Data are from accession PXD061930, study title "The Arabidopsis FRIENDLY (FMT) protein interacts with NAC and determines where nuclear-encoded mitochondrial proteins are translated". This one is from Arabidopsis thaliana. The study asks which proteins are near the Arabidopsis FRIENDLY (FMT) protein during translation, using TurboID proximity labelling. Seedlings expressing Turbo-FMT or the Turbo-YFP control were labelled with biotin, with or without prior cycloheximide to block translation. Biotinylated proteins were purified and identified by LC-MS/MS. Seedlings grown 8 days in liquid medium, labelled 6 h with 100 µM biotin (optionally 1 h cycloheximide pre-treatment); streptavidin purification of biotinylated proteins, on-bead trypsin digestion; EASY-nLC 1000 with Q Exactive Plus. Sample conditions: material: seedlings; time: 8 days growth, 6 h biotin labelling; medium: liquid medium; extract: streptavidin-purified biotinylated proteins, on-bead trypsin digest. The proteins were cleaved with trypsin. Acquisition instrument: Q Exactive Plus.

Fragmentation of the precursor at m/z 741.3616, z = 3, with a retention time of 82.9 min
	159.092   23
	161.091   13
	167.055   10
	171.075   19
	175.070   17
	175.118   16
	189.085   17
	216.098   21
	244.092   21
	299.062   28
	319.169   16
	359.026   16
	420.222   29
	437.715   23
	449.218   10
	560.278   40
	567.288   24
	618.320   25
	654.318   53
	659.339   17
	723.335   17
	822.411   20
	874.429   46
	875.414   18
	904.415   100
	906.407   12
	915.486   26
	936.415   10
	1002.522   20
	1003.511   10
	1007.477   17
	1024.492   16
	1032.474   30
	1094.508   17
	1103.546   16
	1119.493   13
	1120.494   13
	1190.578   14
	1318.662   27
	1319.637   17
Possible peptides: {"SSSVTRPSISTSQYSSFTSGR": "99%"}
Chemical formula: C92H148N28O36; Calculated monoisotopic mass: 2221.0611 Da; Matched intensity: 61%; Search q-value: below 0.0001; Observed mass: 2221.063 Da; Residues the ladder does not order: S3-R6, P7-I9, Y14-S15, S19-G20
Ions assigned: 175.118 [y1], 319.169 [y3], 420.222 [y4], 567.288 [y5], 654.318 [y6], 904.415 [y8], 1032.474 [y9], 1119.493 [y10], 175.070 [b2], 618.320 [b6], 915.486 [b9], 1002.522 [b10], 1190.578 [b12], 1318.662 [b13], 1024.492 [b20(2+)], 723.335 [y7-H2O], 244.092 [b3-H2O], 161.091 [int ST-CO], 171.075 [int ST-H2O], 189.085 [int ST], 216.098 [int SQ], 1120.494 [y10+i]